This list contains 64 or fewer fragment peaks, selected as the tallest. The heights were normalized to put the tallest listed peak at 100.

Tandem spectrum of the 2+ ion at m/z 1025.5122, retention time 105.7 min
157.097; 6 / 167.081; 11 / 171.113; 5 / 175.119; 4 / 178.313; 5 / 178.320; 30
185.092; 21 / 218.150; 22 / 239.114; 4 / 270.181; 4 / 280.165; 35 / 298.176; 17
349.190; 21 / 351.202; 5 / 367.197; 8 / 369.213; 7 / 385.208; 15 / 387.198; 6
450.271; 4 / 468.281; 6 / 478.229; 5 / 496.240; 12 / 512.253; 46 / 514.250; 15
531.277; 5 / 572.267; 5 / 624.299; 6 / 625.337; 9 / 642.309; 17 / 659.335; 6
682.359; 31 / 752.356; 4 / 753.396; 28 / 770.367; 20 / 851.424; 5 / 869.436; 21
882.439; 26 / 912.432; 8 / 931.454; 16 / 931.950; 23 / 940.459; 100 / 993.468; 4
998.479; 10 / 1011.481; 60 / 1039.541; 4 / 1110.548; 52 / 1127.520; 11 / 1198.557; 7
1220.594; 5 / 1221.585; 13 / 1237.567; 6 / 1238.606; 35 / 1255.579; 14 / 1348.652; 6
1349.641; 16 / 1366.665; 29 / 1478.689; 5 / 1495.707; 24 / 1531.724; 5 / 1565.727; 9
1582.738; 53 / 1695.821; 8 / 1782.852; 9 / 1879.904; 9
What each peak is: y2 at 218.150, y3 at 349.190, y4 at 512.253, y5 at 625.337, y6 at 682.359, y7 at 753.396, y8 at 882.439, y9 at 1011.481, y10 at 1110.548, y11 at 1238.606, y12 at 1366.665, y13 at 1495.707, y14 at 1582.738, y15 at 1695.821, y16 at 1782.852, y17 at 1879.904, b2 at 171.113, b5 at 468.281, b10 at 1039.541, y9-H2O at 993.468, y11-H2O at 1220.594, y11-NH3 at 1221.585, y12-H2O at 1348.652, y12-NH3 at 1349.641, y13-NH3 at 1478.689, y14-NH3 at 1565.727, y17-H2O^2 at 931.454, y17-NH3^2 at 931.950, b5-H2O at 450.271, int(PS-CO) at 157.097, int(PS-H2O) at 167.081, int(PS) at 185.092, int(PSL-H2O) at 280.165, int(PSL) at 298.176, int(PSLS) at 385.208, int(PSLSE) at 514.250, int(PSLSEQ) at 642.309
Peptide candidates:
1. AVPSLSEQQVEEAGIYMAK | very strong
Modified residues: none
Molecular formula: C89H144N22O31S
Calculated mass: 2049.0089 Da
Mass error: +0.5 ppm
Intensity explained: 69%
Cleavages seen: 16 of 18
Observed mass: 2049.010 Da

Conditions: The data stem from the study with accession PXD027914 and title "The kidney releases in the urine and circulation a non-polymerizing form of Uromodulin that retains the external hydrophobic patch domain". Digestion was done with trypsin. Spectra were acquired by HCD fragmentation.